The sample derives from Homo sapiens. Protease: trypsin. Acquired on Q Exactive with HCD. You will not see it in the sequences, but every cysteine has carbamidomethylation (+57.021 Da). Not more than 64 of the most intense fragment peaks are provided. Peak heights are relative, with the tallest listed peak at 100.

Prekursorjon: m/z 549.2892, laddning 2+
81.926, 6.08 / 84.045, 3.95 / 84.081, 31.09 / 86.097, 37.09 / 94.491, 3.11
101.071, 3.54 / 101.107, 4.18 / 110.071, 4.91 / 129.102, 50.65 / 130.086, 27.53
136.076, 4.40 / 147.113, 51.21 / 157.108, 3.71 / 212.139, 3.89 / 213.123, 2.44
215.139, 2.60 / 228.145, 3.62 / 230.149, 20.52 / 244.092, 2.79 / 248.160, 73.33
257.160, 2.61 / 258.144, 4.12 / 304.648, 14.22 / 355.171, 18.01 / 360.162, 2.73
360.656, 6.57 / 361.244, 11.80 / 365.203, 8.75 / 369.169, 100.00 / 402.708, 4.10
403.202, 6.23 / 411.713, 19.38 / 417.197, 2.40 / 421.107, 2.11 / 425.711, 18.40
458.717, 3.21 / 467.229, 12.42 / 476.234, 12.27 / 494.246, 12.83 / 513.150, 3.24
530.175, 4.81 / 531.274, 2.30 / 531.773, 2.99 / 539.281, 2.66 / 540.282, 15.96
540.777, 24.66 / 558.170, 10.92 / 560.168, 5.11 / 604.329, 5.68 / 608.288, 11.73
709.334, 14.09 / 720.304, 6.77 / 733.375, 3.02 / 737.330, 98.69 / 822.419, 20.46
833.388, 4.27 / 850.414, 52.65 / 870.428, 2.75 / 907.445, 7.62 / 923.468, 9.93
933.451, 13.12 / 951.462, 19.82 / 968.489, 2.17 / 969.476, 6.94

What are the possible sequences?
RAHENEITK
Confidence: near certain

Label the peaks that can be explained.
y1 147.113; y2 248.160; y3 361.244; y5 604.329; y6 733.375; y7 870.428; b2 228.145; b3 365.203; b4 494.246; b5 608.288; b5(2+) 304.648; b6 737.330; b6(2+) 369.169; b7 850.414; b7(2+) 425.711; b8 951.462; b8(2+) 476.234; y1-18 129.102; y1-17 130.086; y2-18 230.149; b6-17 720.304; b6-18(2+) 360.162; b6-17(2+) 360.656; b7-17 833.388; b7-17(2+) 417.197; b8-18 933.451; b8-18(2+) 467.229; a6 709.334; a7 822.419; a8 923.468; p-18(2+) 540.282; p-17(2+) 540.777; int. IT 215.139; int. EN 244.092; immonium E-18 84.045; immonium K-17 84.081; immonium L/I 86.097; immonium K 101.107; immonium H 110.071